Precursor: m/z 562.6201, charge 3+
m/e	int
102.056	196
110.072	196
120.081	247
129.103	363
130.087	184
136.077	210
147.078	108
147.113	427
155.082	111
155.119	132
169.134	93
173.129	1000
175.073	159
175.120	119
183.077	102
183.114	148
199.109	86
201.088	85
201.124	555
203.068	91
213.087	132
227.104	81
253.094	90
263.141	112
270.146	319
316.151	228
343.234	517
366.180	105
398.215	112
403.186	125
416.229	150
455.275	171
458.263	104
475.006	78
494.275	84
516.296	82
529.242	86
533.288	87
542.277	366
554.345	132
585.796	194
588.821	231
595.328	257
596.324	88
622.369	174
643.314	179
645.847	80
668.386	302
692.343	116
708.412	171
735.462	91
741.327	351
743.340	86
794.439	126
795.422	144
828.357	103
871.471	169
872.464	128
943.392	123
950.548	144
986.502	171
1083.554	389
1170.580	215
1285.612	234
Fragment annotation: 173.129 is a2+, 201.124 is b2+, 343.234 is y3+, 147.113 is y1+, 1083.554 is y9+, 542.277 is y9++, 129.103 is y1-H2O+, 741.327 is internal PDYLHD, 270.146 is b3-H2O+, 595.328 is y5+, 1285.612 is y11+, 316.151 is internal SLD, 1170.580 is y10+, 136.077 is immonium Y, 110.072 is immonium H, 585.796 is y10++, 130.087 is y1-NH3+, 643.314 is y11++, 708.412 is y6+, 986.502 is y8+, 871.471 is y7+, 175.073 is internal SS, 183.114 is b2-H2O+, 213.087 is internal PD, 403.186 is internal SSLD, 147.078 is internal SS-CO, 366.180 is internal LHD, 458.263 is y4+, 203.068 is internal DS, 253.094 is internal HD, 529.242 is internal DYLH
Interpretation: LSSLDSPDYLHDPVK
Match confidence: very high
Other contenders: none in contention
Modified residues: none
Monoisotopic mass: 1684.8308 Da
Precursor mass error: +4.5 ppm
Explained intensity: 65%
Bond coverage: 11 of 14
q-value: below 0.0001
Observed mass: 1684.838 Da
Stretches of unproven order: L1-S2, S3-L4, P13-V14

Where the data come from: Sample: Saccharomyces cerevisiae. Sample details: material: mitochondria; genotype: wild type; method: Orbitrap Exploris 480, DDA positive mode. For digestion, trypsin was used. Frag. method: HCD.